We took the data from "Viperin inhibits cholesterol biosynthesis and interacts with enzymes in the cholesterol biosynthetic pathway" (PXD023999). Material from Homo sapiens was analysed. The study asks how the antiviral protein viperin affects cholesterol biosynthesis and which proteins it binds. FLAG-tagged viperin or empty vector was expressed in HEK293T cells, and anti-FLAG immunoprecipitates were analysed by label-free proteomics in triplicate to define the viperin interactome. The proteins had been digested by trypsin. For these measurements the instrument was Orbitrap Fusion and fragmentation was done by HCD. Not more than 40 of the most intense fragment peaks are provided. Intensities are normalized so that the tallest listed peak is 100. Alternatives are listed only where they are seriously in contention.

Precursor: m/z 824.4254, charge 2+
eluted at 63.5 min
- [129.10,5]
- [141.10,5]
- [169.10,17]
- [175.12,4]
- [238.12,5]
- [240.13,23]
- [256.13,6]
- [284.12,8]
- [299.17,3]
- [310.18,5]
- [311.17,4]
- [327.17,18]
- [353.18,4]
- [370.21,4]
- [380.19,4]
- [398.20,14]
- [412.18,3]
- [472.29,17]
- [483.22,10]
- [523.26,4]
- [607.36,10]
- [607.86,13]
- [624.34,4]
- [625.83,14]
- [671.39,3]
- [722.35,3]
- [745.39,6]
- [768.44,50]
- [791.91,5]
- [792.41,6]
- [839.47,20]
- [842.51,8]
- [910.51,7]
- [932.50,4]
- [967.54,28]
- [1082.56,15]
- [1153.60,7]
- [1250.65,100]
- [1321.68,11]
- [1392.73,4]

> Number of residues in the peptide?
Peptide length = 18 residues.

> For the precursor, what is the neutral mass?
Evaluating 2 × (m/z − 1.00728) gives 1646.836 Da.

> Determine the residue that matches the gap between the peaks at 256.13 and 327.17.
Between the peaks lies a gap of 71.04, matching alanine (A), for which the residue mass is 71.04.

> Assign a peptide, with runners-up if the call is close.
#1 ASPAAPADGAAPAQPSIR, probability 0.99

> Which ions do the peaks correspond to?
* 175.12 = y1+
* 472.29 = y4+
* 671.39 = y6+
* 768.44 = y7+
* 839.47 = y8+
* 910.51 = y9+
* 967.54 = y10+
* 1082.56 = y11+
* 1153.60 = y12+
* 1250.65 = y13+
* 625.83 = y13++
* 1321.68 = y14+
* 1392.73 = y15+
* 745.39 = y16++
* 256.13 = b3+
* 327.17 = b4+
* 398.20 = b5+
* 238.12 = b3-H2O+
* 380.19 = b5-H2O+
* 299.17 = a4+
* 370.21 = a5+
* 141.10 = int. PA-CO
* 169.10 = int. PA
* 240.13 = int. PAA
* 284.12 = int. PAD
* 311.17 = int. AAPA
* 412.18 = int. PADGA
* 483.22 = int. PADGAA

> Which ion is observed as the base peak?
The peak at m/z 1250.65 comes from y13+, that is, the last 13 residues (PADGAAPAQPSIR), charge 1+.

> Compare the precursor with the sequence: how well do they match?
We calculate m/z 824.4261, so the error is -0.8 ppm.